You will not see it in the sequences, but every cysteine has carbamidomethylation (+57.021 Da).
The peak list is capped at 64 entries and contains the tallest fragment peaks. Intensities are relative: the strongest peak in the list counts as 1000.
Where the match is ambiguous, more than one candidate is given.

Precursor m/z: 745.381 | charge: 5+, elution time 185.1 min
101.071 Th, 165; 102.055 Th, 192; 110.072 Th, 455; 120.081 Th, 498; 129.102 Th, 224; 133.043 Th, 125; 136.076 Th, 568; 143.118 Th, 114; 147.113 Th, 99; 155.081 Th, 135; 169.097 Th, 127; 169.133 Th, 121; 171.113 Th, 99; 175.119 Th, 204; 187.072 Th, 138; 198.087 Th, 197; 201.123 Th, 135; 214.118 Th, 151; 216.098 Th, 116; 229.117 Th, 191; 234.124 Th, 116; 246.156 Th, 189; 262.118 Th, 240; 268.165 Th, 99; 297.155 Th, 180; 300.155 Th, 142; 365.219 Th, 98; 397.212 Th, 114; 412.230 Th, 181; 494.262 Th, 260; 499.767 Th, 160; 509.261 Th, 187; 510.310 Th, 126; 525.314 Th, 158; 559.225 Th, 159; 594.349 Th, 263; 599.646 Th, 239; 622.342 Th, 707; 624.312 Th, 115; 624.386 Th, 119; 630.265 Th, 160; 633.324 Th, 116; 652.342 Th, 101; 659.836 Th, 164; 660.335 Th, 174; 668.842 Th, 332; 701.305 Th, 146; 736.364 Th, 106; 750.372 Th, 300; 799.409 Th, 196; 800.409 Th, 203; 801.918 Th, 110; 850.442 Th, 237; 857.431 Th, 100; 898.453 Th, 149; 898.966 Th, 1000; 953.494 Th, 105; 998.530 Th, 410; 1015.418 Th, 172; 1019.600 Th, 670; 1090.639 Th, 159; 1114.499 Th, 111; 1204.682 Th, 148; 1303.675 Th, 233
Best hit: RSGAHIPFSPNTAYVNTIPPGLEPAHPGNLELEAR
Match confidence: 0.90
Not ruled out: n/a
Chemical formula: C166H256N48O50
Share of listed intensity explained: 65%
Source protein: Pyruvate dehydrogenase E1 component (aceE, A0ABR4RFW5)
Taxon: Bordetella bronchiseptica
Neutral mass: 3721.869 Da
Matched peaks: 898.97 y_17++, 622.34 b_6, 136.08 immonium Y, 120.08 immonium F, 110.07 immonium H, 998.53 y_9, 668.84 b_13++, 750.37 b_14++, 594.35 a_6, 494.26 int. PPGLE, 599.65 y_17+++, 850.44 y_16++, 1303.68 y_12, 175.12 y_1, 198.09 int. NT-H2O, 102.06 immonium E, 246.16 y_2, 509.26 b_5, 660.34 b_13-H2O++ isotope, 659.84 b_13-H2O++, 499.77 y_9++, 214.12 int. VN, 898.45 b_17-H2O++, 300.16 int. GLE, 155.08 int. PG, 169.10 int. PA, 216.10 int. NT, 633.32 b_12++, 624.31 b_12-H2O++, 143.12 int. GL-CO, 801.92 y_15++, 953.49 b_9, 652.34 y_12++, 268.17 int. PGL, 171.11 int. GL, 365.22 int. IPPG

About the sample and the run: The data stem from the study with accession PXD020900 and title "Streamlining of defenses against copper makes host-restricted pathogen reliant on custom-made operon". Species: Bordetella bronchiseptica. Sample details: material: cells; medium: Stainer-Scholte medium. Enzyme used for proteolysis: trypsin. The instrument in this experiment was Q Exactive.